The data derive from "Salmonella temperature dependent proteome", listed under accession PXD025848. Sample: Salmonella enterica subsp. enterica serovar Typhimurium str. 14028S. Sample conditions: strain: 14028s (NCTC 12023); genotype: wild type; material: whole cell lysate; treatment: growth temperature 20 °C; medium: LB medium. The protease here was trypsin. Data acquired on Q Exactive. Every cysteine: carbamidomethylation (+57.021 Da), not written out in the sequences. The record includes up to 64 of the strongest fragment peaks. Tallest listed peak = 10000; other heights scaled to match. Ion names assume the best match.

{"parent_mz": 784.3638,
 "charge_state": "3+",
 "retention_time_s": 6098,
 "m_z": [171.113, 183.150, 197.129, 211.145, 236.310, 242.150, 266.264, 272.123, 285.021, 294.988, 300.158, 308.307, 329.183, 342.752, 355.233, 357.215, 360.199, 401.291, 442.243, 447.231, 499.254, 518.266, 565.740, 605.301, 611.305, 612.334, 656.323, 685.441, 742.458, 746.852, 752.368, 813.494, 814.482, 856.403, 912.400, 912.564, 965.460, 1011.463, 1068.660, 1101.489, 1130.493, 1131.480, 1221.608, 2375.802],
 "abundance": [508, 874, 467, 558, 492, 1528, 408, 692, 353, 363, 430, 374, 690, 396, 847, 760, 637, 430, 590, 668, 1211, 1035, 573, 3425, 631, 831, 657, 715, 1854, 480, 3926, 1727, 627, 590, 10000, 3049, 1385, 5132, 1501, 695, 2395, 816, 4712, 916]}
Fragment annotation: 360.20 y4 | 447.23 y5 +S | 518.27 y6 +A | 605.30 y7 +S | 752.37 y8 +F | 912.40 y9 +C | 1011.46 y10 +V | 1221.61 y12 +PL | 611.31 y12++ | 171.11 b2 +AV | 300.16 b3 +E | 499.25 b5 +QA | 612.33 b6 +L | 856.40 b8 +ED | 1130.49 b10 +NC | 183.15 int(PL-CO) | 211.15 int(PL)
Interpretation: AVEQALEDNCPLVCFSASGGAR - 0.99
Modified residues: only the fixed ones | Explained intensity: 62% | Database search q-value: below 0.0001 | Measured neutral mass: 2350.070 Da | Order not fixed by the main ion series: A1-V2, Q4-A5, E7-D8, N9-C10, P11-L12, G19-R22